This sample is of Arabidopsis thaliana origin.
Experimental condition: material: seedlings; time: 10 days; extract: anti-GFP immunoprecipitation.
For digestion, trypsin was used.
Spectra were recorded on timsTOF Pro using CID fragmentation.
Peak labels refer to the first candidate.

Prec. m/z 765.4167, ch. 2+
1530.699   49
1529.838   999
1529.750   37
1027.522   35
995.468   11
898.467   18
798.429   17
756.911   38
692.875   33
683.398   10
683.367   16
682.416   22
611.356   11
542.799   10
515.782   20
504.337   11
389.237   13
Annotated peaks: 756.911: precursor-NH3 2+, 1027.522: b9, 898.467: b8, 683.367: b12-H2O 2+
Peptide call: LVTRPDDTEEKVK (0.60)
Neutral mass: 1528.819 Da